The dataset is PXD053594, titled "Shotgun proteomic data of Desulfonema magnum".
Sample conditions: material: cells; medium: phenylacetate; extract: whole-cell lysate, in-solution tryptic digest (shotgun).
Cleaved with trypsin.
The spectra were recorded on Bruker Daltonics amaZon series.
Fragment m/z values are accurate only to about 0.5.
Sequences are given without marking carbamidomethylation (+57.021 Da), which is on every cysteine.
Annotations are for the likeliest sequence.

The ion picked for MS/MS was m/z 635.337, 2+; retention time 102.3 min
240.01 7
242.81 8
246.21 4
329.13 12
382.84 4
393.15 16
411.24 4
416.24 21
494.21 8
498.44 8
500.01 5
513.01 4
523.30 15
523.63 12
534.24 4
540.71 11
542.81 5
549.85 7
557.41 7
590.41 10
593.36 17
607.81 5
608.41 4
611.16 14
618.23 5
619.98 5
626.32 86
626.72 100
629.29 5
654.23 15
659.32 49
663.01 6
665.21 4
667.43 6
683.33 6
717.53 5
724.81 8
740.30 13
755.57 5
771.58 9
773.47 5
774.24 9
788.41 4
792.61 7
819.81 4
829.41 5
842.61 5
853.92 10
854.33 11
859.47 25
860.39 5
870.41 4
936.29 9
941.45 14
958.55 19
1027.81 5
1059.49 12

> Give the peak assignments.
329.13  y3
416.24  y4
659.32  y6
859.47  y8
958.55  y9
523.30  y10++
411.24  b4
498.44  b5
611.16  b6
740.30  b7
854.33  b8
941.45  b9
393.15  b4-H2O
593.36  b6-H2O
626.72  p-H2O++
860.39  y8 13C

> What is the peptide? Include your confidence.
[Gln->pyro-Glu]-QISVSIENSPGR
Match confidence: near certain

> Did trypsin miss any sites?
Zero.